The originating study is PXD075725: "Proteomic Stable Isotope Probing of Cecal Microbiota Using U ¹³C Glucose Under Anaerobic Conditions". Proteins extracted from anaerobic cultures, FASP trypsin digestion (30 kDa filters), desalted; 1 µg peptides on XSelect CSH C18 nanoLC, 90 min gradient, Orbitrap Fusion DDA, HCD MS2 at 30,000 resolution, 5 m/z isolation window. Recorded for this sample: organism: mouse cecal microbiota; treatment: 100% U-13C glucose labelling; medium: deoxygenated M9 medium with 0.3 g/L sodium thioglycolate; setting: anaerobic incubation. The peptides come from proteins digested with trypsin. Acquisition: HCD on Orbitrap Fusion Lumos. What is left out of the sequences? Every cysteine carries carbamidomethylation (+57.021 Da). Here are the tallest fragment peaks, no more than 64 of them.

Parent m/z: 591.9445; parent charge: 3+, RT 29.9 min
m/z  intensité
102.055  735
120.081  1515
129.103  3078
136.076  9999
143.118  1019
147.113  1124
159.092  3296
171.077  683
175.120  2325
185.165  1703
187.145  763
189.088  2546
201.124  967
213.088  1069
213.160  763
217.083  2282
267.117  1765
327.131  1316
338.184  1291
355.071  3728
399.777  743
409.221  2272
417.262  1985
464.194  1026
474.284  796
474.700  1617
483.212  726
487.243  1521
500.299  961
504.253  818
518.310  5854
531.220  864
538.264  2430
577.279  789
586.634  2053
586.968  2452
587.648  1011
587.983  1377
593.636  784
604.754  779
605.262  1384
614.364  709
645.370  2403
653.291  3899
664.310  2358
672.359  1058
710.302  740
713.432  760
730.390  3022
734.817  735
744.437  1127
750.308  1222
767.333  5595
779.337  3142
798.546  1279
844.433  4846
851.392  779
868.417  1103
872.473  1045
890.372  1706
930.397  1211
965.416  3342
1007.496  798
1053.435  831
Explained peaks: 136.076 [immonium Y], 518.310 [b4], 767.333 [y6], 844.433 [b7], 653.291 [y5], 730.390 [b6], 538.264 [y4], 175.120 [y1], 409.221 [y3], 417.262 [b3], 120.081 [immonium F], 327.131 [internal PDN], 338.184 [y2], 750.308 [y6-NH3], 930.397 [y7], 213.088 [internal PD], 500.299 [b4-H2O], 504.253 [b8^2], 1007.496 [b8], 102.055 [immonium E]
Top hit: RFLTPDNYNDEAYR 99%
PTMs: none; Chemical formula: C78H112N22O26; Precursor error: -0.1 ppm; Backbone bonds with an ion: 10 of 13; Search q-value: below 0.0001; Order taken from the database: R1-L3, P5-D6
Probable co-eluting peptide: SEWDSLCER [z=2] - 217.083 [b2], 464.194 [y3], 577.279 [y4], 664.310 [y5], 779.337 [y6], 965.416 [y7]